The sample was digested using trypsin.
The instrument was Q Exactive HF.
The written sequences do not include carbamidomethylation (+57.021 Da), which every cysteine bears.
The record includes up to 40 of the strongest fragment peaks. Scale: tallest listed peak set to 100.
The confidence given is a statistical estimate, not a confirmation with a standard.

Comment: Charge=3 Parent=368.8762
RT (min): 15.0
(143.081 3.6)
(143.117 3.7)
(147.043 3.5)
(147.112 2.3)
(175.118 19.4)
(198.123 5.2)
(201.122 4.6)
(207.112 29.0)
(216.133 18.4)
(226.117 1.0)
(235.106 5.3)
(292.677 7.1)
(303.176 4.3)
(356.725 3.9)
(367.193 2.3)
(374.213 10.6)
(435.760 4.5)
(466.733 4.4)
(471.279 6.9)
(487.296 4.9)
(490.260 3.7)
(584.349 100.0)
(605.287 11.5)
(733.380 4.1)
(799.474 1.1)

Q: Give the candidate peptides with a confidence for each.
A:
1. YAASKPLAGAR (confident)

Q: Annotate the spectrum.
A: 175.118 [y1]; 303.176 [y3]; 374.213 [y4]; 487.296 [y5]; 584.349 [y6]; 292.677 [y6^2+]; 356.725 [y7^2+]; 799.474 [y8]; 435.760 [y9^2+]; 471.279 [y10^2+]; 235.106 [b2]; 207.112 [a2]; 143.081 [internal AA]; 198.123 [internal SK-H2O]; 216.133 [internal SK]

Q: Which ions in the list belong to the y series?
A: y1, y3, y4, y5, y6, y7, y8, y9 and y10.

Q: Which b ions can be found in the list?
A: b2.